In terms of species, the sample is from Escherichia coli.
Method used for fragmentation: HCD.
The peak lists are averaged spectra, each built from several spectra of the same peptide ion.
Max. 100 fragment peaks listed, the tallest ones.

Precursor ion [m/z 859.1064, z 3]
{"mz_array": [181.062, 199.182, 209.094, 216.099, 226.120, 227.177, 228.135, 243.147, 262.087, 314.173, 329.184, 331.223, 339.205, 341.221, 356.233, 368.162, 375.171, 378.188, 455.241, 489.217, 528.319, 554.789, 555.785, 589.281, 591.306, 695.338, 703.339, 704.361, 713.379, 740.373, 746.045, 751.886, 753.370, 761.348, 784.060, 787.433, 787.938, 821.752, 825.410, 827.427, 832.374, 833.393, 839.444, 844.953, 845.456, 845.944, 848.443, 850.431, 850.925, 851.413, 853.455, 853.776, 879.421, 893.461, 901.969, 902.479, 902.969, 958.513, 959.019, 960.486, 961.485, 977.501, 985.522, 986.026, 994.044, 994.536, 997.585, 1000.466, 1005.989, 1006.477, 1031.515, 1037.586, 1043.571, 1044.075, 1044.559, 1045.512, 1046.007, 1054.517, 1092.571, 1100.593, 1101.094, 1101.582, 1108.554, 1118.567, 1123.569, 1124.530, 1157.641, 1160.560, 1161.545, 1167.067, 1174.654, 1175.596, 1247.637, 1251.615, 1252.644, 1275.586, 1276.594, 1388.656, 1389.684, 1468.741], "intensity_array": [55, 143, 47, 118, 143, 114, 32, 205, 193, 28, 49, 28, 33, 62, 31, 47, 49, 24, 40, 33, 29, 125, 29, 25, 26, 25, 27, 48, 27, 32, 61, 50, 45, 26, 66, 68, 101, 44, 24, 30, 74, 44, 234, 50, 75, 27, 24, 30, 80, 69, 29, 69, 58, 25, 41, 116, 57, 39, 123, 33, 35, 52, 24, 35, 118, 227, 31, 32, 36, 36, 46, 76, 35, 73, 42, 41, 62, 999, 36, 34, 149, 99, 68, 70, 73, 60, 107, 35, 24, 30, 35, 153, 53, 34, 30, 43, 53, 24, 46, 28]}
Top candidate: NM[+15.9949]INVALN[+0.9840]N[+0.9840]GTLQHPVKGVHTGSR, more likely than not, 80%; else NM[+15.9949]IN[+0.9840]VALNN[+0.9840]GTLQHPVKGVHTGSR, less likely, 20%
Same sequence; the site is what is uncertain.
Protein's organism: Escherichia coli
Fragment assignments under the best match: [(994.536, "y19 2+"), (262.087, "b2"), (1101.094, "y21 2+"), (959.019, "y18 2+"), (902.479, "y17 2+"), (1157.641, "y22 2+"), (787.938, "y15 2+ isotope"), (1101.582, "y21 2+ isotope"), (1037.586, "y10"), (845.456, "y16 2+ isotope"), (1044.075, "y20 2+"), (853.776, "prec-NH3 3+ isotope"), (787.433, "y15 2+"), (902.969, "y17 2+ isotope"), (844.953, "y16 2+"), (375.171, "b3"), (1044.559, "y20 2+ isotope"), (1092.571, "y21-NH3 2+"), (986.026, "y19-NH3 2+"), (1174.654, "y11"), (1160.560, "b11"), (960.486, "b18 2+"), (489.217, "b4"), (853.455, "prec-NH3 3+"), (845.944, "y16 2+ 2nd isotope"), (713.379, "y7"), (761.348, "b14-NH3 2+"), (695.338, "y7-H2O"), (893.461, "y17-H2O 2+"), (1161.545, "b11 isotope"), (985.522, "y19-H2O 2+")]